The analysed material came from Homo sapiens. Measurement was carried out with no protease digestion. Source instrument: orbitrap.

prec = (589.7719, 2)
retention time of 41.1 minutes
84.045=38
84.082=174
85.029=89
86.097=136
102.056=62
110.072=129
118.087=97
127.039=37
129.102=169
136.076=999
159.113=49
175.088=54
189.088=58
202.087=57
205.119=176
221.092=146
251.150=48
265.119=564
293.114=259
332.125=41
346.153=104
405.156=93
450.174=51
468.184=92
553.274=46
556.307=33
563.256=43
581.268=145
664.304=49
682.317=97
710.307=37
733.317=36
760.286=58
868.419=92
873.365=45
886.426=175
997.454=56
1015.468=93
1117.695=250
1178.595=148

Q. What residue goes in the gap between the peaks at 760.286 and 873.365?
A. The gap amounts to 113.079; the matching residue is leucine or isoleucine (L/I) at residue mass 113.084.

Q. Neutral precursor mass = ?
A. 1177.529 Da, found by subtracting 1.00728 from the m/z and multiplying the difference by 2.

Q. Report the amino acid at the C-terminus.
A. Valine (V)

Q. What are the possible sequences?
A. {"YEENSHLTSV": "99%"}

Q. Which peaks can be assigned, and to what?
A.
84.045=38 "E-H2O immonium"
84.082=174 "unknown"
85.029=89 "unknown"
86.097=136 "L/I immonium"
102.056=62 "E immonium"
110.072=129 "H immonium"
118.087=97 "y1"
127.039=37 "unknown"
129.102=169 "unknown"
136.076=999 "Y immonium"
159.113=49 "unknown"
175.088=54 "unknown"
189.088=58 "int(TS)"
202.087=57 "unknown"
205.119=176 "y2"
221.092=146 "unknown"
251.150=48 "int(HL)"
265.119=564 "a2"
293.114=259 "b2"
332.125=41 "unknown"
346.153=104 "unknown"
405.156=93 "unknown"
450.174=51 "unknown"
468.184=92 "int(ENSH)"
553.274=46 "unknown"
556.307=33 "y5"
563.256=43 "unknown"
581.268=145 "unknown"
664.304=49 "unknown"
682.317=97 "unknown"
710.307=37 "unknown"
733.317=36 "unknown"
760.286=58 "b6"
868.419=92 "y8-H2O"
873.365=45 "b7"
886.426=175 "y8"
997.454=56 "y9-H2O"
1015.468=93 "y9"
1117.695=250 "unknown"
1178.595=148 "unknown"

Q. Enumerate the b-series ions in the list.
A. b2, b6 and b7.

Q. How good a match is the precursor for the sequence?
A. Calculated m/z 589.7698 implies an error of +3.5 ppm.

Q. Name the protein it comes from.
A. Protein C-ets-2 (ETS2, P15036), residues 178 to 187.

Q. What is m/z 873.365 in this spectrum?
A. The peak at m/z 873.365 is b7: the first 7 residues (YEENSHL), charge 1+.